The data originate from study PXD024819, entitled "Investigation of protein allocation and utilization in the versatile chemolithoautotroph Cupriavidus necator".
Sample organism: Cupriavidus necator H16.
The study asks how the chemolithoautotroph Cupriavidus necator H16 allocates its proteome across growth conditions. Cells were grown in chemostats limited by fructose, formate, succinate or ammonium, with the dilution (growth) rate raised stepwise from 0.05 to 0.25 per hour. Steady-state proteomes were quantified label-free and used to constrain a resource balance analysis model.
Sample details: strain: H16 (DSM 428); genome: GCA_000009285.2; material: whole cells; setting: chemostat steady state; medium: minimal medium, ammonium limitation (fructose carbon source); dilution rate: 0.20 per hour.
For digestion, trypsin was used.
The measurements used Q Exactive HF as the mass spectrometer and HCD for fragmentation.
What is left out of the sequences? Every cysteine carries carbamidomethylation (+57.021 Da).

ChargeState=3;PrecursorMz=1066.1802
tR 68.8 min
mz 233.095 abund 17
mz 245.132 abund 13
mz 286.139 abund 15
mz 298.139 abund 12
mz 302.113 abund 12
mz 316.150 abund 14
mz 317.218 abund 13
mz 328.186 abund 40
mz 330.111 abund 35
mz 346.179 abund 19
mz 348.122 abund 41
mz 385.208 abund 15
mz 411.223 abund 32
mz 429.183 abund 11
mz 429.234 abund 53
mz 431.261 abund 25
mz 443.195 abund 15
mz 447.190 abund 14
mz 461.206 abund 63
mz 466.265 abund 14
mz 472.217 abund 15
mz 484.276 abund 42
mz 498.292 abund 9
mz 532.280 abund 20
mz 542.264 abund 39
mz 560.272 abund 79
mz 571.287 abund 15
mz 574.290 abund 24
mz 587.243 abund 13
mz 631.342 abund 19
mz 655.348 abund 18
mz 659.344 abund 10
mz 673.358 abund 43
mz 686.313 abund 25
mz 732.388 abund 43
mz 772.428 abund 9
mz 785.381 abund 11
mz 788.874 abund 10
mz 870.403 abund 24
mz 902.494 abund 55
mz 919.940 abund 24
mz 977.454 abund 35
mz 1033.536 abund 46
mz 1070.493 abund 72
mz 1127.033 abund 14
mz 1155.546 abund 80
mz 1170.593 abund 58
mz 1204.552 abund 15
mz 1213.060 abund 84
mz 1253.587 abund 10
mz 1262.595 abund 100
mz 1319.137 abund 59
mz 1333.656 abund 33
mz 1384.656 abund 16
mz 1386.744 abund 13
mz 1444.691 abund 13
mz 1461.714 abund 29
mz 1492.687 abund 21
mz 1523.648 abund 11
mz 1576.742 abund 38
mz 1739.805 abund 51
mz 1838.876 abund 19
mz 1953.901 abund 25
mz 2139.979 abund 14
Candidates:
1) LVDTMIVDGLWDVYN(+0.98)QYHMGITAENVAK | 50%
2) LVDTMLVDGLWDVYN(+0.98)QYHMGITAENVAK | 50%
The I/L forms fit the peaks equally well.
Observed mass: 3195.519 Da
Peak assignments, assuming the first:
mz 233.095 abund 17 [internal TM]
mz 245.132 abund 13 [internal MI]
mz 286.139 abund 15 [internal DGL]
mz 298.139 abund 12 [internal VDT-H2O]
mz 302.113 abund 12 [internal WD]
mz 316.150 abund 14 [internal VDT]
mz 317.218 abund 13 [y3]
mz 328.186 abund 40 [b3]
mz 330.111 abund 35 [internal DTM-H2O]
mz 346.179 abund 19 [internal TMI]
mz 348.122 abund 41 [internal DTM]
mz 385.208 abund 15 [internal IVDG]
mz 411.223 abund 32 [b4-H2O]
mz 429.183 abund 11 [unassigned]
mz 429.234 abund 53 [b4]
mz 431.261 abund 25 [y4]
mz 443.195 abund 15 [unassigned]
mz 447.190 abund 14 [internal VDTM]
mz 461.206 abund 63 [internal DTMI]
mz 466.265 abund 14 [unassigned]
mz 472.217 abund 15 [internal DGLW]
mz 484.276 abund 42 [unassigned]
mz 498.292 abund 9 [unassigned]
mz 532.280 abund 20 [a5]
mz 542.264 abund 39 [b5-H2O]
mz 560.272 abund 79 [b5]
mz 571.287 abund 15 [unassigned]
mz 574.290 abund 24 [unassigned]
mz 587.243 abund 13 [unassigned]
mz 631.342 abund 19 [y6]
mz 655.348 abund 18 [b6-H2O]
mz 659.344 abund 10 [unassigned]
mz 673.358 abund 43 [b6]
mz 686.313 abund 25 [unassigned]
mz 732.388 abund 43 [y7]
mz 772.428 abund 9 [b7]
mz 785.381 abund 11 [unassigned]
mz 788.874 abund 10 [y14++]
mz 870.403 abund 24 [y15++]
mz 902.494 abund 55 [y9]
mz 919.940 abund 24 [y16++]
mz 977.454 abund 35 [y17++]
mz 1033.536 abund 46 [y10]
mz 1070.493 abund 72 [y18++]
mz 1127.033 abund 14 [y19++]
mz 1155.546 abund 80 [y20++]
mz 1170.593 abund 58 [y11]
mz 1204.552 abund 15 [y21-NH3++]
mz 1213.060 abund 84 [y21++]
mz 1253.587 abund 10 [y22-H2O++]
mz 1262.595 abund 100 [y22++]
mz 1319.137 abund 59 [unassigned]
mz 1333.656 abund 33 [y12]
mz 1384.656 abund 16 [y24++]
mz 1386.744 abund 13 [unassigned]
mz 1444.691 abund 13 [y13-NH3]
mz 1461.714 abund 29 [y13]
mz 1492.687 abund 21 [y26++]
mz 1523.648 abund 11 [unassigned]
mz 1576.742 abund 38 [y14]
mz 1739.805 abund 51 [y15]
mz 1838.876 abund 19 [y16]
mz 1953.901 abund 25 [y17]
mz 2139.979 abund 14 [y18]